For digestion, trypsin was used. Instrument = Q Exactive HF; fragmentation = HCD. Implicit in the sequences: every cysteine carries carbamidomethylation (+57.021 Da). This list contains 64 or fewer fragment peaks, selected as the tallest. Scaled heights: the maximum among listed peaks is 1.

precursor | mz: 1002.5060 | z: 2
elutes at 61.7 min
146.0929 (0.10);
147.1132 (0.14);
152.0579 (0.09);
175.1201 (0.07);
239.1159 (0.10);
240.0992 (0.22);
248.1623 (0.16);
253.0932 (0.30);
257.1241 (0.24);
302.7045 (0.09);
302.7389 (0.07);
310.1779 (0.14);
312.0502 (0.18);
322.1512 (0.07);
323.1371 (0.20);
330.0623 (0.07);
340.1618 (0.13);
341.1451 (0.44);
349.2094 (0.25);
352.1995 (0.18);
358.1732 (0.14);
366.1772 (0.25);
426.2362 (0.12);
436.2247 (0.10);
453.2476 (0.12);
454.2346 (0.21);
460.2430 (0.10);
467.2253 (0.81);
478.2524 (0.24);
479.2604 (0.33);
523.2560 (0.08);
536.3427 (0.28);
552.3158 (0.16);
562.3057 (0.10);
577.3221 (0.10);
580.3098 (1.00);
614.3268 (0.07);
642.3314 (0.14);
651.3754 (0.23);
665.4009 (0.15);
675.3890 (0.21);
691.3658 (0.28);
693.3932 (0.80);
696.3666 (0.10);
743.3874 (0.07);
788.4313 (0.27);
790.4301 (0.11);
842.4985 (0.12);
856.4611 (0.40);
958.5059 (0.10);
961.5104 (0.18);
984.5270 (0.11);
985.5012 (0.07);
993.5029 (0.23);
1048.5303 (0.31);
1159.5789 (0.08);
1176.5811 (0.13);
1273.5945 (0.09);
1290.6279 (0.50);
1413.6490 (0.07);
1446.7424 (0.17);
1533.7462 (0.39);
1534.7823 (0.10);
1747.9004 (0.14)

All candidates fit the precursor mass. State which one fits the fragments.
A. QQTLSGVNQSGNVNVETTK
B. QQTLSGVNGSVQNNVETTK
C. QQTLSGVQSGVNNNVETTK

Candidate A, QQTLSGVNQSGNVNVETTK.

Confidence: very strong
Interpreted peaks: 147.11 is y_1+, 239.12 is b_2-H2O+, 240.10 is b_2-NH3+, 248.16 is y_2+, 257.12 is b_2+, 340.16 is b_3-H2O+, 341.15 is b_3-NH3+, 349.21 is y_3+, 358.17 is b_3+, 453.25 is b_4-H2O+, 454.23 is b_4-NH3+, 460.24 is y_4-H2O+, 478.25 is y_4+, 577.32 is y_5+, 691.37 is y_6+, 696.37 is b_7-H2O+, 790.43 is y_7+, 961.51 is y_9+, 993.50 is p-H2O++, 1048.53 is y_10+, 1159.58 is y_11-NH3+, 1176.58 is y_11+, 1273.59 is y_12-NH3+, 1290.63 is y_12+, 1446.74 is y_14+, 1533.75 is y_15+, 1747.90 is y_17+